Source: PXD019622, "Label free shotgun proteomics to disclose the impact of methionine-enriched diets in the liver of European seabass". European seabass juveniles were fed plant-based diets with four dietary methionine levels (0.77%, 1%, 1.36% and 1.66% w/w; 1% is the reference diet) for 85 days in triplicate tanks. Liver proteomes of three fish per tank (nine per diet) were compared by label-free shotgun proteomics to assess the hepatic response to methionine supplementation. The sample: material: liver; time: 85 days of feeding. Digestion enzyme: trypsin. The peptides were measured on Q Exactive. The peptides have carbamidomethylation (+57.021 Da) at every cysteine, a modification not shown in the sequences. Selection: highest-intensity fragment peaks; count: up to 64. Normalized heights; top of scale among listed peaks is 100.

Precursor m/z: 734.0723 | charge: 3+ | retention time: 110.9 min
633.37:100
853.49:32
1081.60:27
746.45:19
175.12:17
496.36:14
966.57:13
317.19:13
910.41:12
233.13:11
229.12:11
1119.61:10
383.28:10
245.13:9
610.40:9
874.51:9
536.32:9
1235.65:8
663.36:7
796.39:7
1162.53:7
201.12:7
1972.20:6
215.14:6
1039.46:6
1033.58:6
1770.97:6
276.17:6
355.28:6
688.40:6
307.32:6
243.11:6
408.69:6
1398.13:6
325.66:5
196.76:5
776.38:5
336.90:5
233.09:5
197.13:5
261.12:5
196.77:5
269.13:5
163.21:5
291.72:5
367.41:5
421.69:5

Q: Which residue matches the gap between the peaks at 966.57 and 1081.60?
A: The gap amounts to 115.03; the matching residue is aspartate (D) at residue mass 115.03.

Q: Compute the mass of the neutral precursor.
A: Applying (m/z − 1.00728) × 3 yields 2199.195 Da.

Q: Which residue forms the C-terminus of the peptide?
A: R (arginine).

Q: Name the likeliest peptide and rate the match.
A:
  RLIINQDLDSGTQIPFITR, very strong

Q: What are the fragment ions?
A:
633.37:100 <y(5)>
853.49:32 <b(7)>
1081.60:27 <b(9)>
746.45:19 <y(6)>
175.12:17 <y(1)>
496.36:14 <b(4)>
966.57:13 <b(8)>
317.19:13 <y(5) 2+>
910.41:12 <unknown>
233.13:11 <unknown>
229.12:11 <internal DL>
1119.61:10 <y(10)>
383.28:10 <b(3)>
245.13:9 <internal PF>
610.40:9 <b(5)>
874.51:9 <y(7)>
536.32:9 <y(4)>
1235.65:8 <unknown>
663.36:7 <unknown>
796.39:7 <unknown>
1162.53:7 <unknown>
201.12:7 <internal DL-CO>
1972.20:6 <unknown>
215.14:6 <internal IT>
1039.46:6 <unknown>
1033.58:6 <unknown>
1770.97:6 <unknown>
276.17:6 <y(2)>
355.28:6 <a(3)>
688.40:6 <unknown>
307.32:6 <unknown>
243.11:6 <internal NQ>
408.69:6 <unknown>
1398.13:6 <unknown>
325.66:5 <unknown>
196.76:5 <unknown>
776.38:5 <unknown>
336.90:5 <unknown>
233.09:5 <unknown>
197.13:5 <internal IT-H2O>
261.12:5 <unknown>
196.77:5 <unknown>
269.13:5 <unknown>
163.21:5 <unknown>
291.72:5 <unknown>
367.41:5 <unknown>
421.69:5 <unknown>